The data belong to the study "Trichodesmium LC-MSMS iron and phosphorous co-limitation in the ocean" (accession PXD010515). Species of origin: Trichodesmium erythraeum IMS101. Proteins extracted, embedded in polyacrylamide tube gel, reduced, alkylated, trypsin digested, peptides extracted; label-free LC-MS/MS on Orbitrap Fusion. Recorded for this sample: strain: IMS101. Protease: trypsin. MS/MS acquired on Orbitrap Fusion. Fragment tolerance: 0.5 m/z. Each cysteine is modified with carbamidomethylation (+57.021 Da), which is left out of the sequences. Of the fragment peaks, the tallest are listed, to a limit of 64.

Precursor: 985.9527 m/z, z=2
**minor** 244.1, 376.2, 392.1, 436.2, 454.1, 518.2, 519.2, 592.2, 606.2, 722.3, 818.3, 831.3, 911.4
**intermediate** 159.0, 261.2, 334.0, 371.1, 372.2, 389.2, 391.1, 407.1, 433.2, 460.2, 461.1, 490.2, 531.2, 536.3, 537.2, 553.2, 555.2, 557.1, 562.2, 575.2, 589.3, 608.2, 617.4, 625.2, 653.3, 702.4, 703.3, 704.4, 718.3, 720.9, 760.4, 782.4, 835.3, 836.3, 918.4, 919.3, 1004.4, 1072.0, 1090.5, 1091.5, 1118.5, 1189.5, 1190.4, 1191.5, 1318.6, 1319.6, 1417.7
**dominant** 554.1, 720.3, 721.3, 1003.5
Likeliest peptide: YGWM[+15.9949]VEVSPADPSFQNK
Probability: 99%
Molecular formula: C89H127N21O28S; Error: +1.4 ppm; Explained intensity: 60%; Precursor neutral mass: 1969.891 Da; Residues the ladder does not order: Y1-W3, P9-A10, P12-S13, F14-Q15, N16-K17
Peaks accounted for: [(159.0, "immonium W"), (244.1, "y2-NH3"), (261.2, "y2"), (371.1, "y3-H2O"), (407.1, "b3"), (518.2, "y4-H2O"), (536.3, "y4"), (554.1, "b4"), (555.2, "b4 isotope"), (606.2, "y5-NH3"), (625.2, "a5"), (653.3, "b5"), (702.4, "y6-H2O"), (703.3, "y6-NH3"), (704.4, "y6-NH3 isotope"), (720.3, "y6"), (782.4, "b6"), (818.3, "y7-NH3"), (835.3, "y7"), (1003.5, "y9"), (1004.4, "y9 isotope"), (1090.5, "y10"), (1091.5, "y10 isotope"), (1118.5, "b10-H2O"), (1189.5, "y11"), (1190.4, "y11 isotope"), (1318.6, "y12"), (1417.7, "y13")]